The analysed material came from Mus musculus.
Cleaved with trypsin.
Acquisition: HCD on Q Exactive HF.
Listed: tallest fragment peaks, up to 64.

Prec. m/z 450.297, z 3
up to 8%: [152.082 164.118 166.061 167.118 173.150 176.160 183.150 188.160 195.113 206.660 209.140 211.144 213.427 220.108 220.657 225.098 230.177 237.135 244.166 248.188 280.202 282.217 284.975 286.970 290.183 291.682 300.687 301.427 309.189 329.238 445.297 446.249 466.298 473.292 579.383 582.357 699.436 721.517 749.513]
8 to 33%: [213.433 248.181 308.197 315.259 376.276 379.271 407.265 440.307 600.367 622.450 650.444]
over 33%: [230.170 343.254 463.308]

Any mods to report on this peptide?
Yes, the peptide has a TMT 6/10/11-plex tag on the N-terminus and a TMT 6/10/11-plex tag on K8.

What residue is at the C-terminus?
Lysine [K].

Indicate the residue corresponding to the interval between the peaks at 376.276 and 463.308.
A residue mass of 87.032, that of serine (S), matches the observed gap of 87.032.

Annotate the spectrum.
376.276 (y1 +K(tmt)) | 463.308 (y2 +S) | 600.367 (y3 +H) | 300.687 (y3^2) | 699.436 (y4 +V) | 343.254 (b1 +(tmt)-I) | 440.307 (b2 +P) | 650.444 (b4 +PL) | 749.513 (b5 +V) | 445.297 (y2-18) | 582.357 (y3-18) | 291.682 (y3-18^2) | 315.259 (a1) | 622.450 (a4) | 721.517 (a5) | 167.118 (internal PP-28) | 183.150 (internal PL-28) | 195.113 (internal PP) | 209.140 (internal VH-28) | 211.144 (internal PL) | 225.098 (internal HS) | 237.135 (internal VH) | 308.197 (internal PPL) | 407.265 (internal PPLV) | 230.170 (intact tag)

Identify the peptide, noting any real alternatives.
(tmt)-IPPLVHSK(tmt) [confident]

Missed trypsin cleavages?
The peptide contains none.